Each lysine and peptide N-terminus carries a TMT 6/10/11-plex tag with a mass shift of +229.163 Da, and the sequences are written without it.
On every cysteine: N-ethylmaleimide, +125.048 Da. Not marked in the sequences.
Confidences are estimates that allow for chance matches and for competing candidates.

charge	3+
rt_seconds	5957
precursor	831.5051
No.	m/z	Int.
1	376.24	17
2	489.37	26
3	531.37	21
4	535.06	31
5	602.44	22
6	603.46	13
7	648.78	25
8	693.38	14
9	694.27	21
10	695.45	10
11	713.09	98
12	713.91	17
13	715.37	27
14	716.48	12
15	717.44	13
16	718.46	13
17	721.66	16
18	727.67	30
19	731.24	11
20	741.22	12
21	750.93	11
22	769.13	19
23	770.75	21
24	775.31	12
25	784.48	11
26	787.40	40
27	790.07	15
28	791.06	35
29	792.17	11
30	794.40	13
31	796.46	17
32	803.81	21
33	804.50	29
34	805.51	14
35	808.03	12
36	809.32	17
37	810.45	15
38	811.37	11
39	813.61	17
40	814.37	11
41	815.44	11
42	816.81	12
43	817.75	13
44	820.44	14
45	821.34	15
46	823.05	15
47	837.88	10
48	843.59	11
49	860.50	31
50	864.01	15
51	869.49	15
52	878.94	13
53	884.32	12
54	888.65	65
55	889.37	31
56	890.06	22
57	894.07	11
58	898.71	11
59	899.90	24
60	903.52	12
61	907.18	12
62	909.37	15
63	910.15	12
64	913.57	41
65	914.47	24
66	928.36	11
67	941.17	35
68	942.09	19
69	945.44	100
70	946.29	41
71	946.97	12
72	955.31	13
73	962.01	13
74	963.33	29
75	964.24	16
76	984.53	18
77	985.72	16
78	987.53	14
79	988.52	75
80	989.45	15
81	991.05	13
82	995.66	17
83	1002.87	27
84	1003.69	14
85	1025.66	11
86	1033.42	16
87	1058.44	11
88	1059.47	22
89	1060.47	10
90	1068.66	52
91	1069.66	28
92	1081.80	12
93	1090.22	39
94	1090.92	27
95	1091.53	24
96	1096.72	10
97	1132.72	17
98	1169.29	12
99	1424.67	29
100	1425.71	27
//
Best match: LRPEDITQ[+0.9840]IQPQQLLLK, toss-up; LRPEDITQIQ[+0.9840]PQQLLLK, long shot; LR[+0.9840]PEDITQIQPQQLLLK, long shot
Protein's organism: Mus musculus | Neutral mass: 2491.493 Da
Annotated peaks for the leading candidate: y1 at 376.24; y2 at 489.37; y7++ at 535.06; y3 at 602.44; b9++ at 648.78; b10++ at 713.09; y4 at 715.37; y4 isotope at 716.48; y11++ at 770.75; y5 at 843.59; b13++ at 889.37; y7 at 1068.66; y7 isotope at 1069.66; b10 at 1424.67; b10 isotope at 1425.71

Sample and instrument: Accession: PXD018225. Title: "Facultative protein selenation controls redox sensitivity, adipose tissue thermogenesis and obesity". Species: Mus musculus. The enzyme used for digestion was trypsin. Mass spectrometer: LTQ Orbitrap Velos. Fragmentation method: CID. Fragment m/z values are accurate only to about 0.5.